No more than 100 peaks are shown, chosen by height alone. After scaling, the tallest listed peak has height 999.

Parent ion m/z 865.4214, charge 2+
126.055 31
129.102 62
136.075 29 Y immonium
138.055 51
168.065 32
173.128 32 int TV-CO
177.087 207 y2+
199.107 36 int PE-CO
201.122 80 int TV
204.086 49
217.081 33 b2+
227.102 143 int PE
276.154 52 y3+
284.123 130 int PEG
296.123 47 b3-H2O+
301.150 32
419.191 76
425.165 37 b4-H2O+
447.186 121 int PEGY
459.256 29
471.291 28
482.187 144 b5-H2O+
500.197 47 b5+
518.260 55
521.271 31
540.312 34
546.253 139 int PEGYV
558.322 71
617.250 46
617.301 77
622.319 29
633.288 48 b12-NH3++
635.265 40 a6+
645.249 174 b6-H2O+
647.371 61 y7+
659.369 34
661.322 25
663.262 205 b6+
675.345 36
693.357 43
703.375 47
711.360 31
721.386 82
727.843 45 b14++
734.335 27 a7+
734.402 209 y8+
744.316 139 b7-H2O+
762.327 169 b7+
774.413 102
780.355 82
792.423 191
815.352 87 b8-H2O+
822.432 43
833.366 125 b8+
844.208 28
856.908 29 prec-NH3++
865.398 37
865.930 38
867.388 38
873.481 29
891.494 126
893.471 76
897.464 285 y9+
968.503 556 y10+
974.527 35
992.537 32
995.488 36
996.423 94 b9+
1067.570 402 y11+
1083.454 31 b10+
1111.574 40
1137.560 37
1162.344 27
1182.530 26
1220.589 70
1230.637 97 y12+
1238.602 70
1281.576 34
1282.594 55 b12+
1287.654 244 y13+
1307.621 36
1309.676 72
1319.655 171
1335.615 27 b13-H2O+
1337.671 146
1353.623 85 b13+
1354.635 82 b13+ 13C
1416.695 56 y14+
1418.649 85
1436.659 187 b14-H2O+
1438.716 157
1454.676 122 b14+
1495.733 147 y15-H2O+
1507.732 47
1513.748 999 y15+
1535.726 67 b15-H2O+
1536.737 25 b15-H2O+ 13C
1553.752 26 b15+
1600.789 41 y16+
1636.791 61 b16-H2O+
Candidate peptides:
1. ESPEGYVAYSKAATVTG - high
Monoisotopic mass: 1728.8206 Da; Precursor error: +4.4 ppm; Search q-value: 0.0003; Source protein: Transferrin receptor protein 1 (TFRC, A0AAA9U1C1); Residues: 260-276; Species: Bos taurus; Neutral mass: 1728.828 Da

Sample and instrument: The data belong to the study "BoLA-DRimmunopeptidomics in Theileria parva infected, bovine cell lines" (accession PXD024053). Sample: Bos taurus. No protease was added before measurement.